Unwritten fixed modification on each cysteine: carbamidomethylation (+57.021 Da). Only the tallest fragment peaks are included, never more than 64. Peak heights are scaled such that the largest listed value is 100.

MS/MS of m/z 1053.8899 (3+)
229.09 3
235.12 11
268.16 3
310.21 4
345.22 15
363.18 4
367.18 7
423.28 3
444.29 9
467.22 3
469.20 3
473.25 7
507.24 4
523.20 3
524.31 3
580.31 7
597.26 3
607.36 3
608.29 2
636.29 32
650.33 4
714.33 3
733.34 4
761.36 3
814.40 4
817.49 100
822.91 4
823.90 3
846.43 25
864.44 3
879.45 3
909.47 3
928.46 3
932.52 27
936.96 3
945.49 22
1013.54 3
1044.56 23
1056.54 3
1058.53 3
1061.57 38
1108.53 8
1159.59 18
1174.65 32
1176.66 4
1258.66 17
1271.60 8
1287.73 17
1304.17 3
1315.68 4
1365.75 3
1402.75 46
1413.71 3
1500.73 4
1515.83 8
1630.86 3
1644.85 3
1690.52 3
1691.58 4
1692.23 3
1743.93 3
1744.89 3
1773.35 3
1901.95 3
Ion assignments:
345.22 → y_3 +GLR
444.29 → y_4 +V
607.36 → y_5 +Y
817.49 → y_7 +PL
932.52 → y_8 +D
1061.57 → y_9 +E
1174.65 → y_10 +L
1287.73 → y_11 +L
1402.75 → y_12 +D
1515.83 → y_13 +I
1743.93 → y_15 +NN
1058.53 → y_19²⁺
235.12 → b_2 +PH
363.18 → b_3 +Q
523.20 → b_4 +C
636.29 → b_5 +L
733.34 → b_6 +P
367.18 → b_6²⁺
846.43 → b_7 +I
945.49 → b_8 +V
473.25 → b_8²⁺
1044.56 → b_9 +V
1159.59 → b_10 +D
580.31 → b_10²⁺
1258.66 → b_11 +V
1315.68 → b_12 +G
822.91 → b_15²⁺ +TNN
879.45 → b_16²⁺ +I
936.96 → b_17²⁺ +D
928.46 → b_8-NH3
814.40 → b_15-NH3²⁺
229.09 → int(NN)
310.21 → int(PIV)
524.31 → int(PIVVD)
Best hit: PHQCLPIVVDVGTNNIDLLEDPLYVGLR (prob. 99%)
Modified residues: only the fixed ones; Formula: C141H227N37O43S; Precursor error: +1.4 ppm; Bonds covered: 22 of 27; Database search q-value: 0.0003; Species: Drosophila melanogaster; Precursor neutral mass: 3158.648 Da; Residues the ladder does not order: P1-H2, P22-L23, G26-R28

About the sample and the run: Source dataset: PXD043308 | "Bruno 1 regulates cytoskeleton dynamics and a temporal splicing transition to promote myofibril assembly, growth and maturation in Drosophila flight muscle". The sample under study is from Drosophila melanogaster. The sample: material: flight muscle. The protein sample was treated with trypsin for digestion. MS2 spectra: HCD, acquired on Q Exactive HF.